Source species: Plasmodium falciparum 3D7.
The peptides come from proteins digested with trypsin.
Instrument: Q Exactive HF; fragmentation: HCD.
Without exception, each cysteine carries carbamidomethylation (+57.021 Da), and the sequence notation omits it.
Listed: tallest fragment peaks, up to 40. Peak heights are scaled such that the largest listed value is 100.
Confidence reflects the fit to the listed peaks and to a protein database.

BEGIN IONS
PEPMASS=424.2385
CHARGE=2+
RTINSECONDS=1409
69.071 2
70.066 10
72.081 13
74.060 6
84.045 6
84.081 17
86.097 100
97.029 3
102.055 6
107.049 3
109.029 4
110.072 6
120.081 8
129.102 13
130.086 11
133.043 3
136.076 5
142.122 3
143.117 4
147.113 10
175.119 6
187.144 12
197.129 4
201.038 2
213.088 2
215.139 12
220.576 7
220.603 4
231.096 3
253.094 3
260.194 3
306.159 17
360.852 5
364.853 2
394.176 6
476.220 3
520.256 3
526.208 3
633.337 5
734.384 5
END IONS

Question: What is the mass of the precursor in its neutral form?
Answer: A neutral mass of 846.462 Da follows from (m/z − 1.00728) × 2.

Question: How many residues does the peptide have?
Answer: Number of residues: 7.

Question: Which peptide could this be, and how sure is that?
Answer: ITIVDMR
Confidence: very high, 98%
Also possible: n/a

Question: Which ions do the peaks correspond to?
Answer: imm V 72.081; imm T 74.060; imm L/I 86.097; y1 175.119; a2 187.144; b2-H2O 197.129; b2 215.139; y2 306.159; y4 520.256; y5 633.337; y6 734.384

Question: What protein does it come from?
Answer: Proteasome activator 28 subunit beta, putative (PF3D7_0907700, Q8I374), residues 242 to 248.

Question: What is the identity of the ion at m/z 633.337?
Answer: Ion y5 is the peak at m/z 633.337: the last 5 residues (IVDMR), charge 1+.